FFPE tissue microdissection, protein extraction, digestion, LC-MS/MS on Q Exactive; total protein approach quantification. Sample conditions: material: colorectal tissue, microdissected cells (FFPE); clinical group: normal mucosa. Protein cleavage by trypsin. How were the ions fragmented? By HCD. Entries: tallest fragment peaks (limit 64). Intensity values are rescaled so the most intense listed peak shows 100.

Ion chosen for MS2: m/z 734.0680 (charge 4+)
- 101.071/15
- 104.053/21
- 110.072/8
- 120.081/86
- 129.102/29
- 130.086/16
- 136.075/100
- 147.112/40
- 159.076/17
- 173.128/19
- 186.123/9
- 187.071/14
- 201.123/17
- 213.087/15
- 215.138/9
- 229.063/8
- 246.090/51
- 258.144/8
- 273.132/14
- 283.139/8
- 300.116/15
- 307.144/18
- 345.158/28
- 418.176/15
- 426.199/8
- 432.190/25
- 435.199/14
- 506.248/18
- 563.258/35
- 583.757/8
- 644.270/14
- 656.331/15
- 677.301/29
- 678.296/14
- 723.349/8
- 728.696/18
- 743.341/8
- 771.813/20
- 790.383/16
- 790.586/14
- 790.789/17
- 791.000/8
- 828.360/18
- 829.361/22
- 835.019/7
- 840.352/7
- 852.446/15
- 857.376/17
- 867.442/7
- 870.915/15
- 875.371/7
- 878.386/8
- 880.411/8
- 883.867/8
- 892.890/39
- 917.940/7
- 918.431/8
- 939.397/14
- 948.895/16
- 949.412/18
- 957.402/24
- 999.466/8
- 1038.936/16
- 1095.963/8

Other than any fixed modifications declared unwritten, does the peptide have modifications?
Yes, this peptide carries carbamidomethylation on C15 and carbamidomethylation on C24.

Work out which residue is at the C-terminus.
Residue: lysine (K).

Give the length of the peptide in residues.
Its length is 25 residues.

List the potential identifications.
MNVSPDVNYEELARC[+57.0215]TDDFNGAQC[+57.0215]K (confidence 99%)

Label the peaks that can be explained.
immonium Q 101.071
immonium M 104.053
immonium F 120.081
y1-H2O 129.102
y1-NH3 130.086
immonium Y 136.075
y1 147.112
internal-PD 213.087
b2-NH3 229.063
b2 246.090
internal-SPD 300.116
y2 307.144
b3 345.158
y3-NH3 418.176
internal-PDVN 426.199
b4 432.190
y3 435.199
y5 563.258
b6 644.270
y6 677.301
b7 743.341
y13^2 771.813
y14^2 828.360
b8-NH3 840.352
b8 857.376
y15-H2O^2 883.867
y15^2 892.890
y8 939.397
y16-NH3^2 948.895
y16^2 957.402
y17^2 1038.936
y18^2 1095.963

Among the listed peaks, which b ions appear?
b2, b3, b4, b6, b7 and b8.

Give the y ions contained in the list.
y1, y2, y3, y5, y6, y8, y13, y14, y15, y16, y17 and y18.

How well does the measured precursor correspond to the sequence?
Theoretical m/z = 734.0679, thus error = +0.1 ppm.

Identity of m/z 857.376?
The peak at m/z 857.376 is b8: the first 8 residues (MNVSPDVN), charge 1+.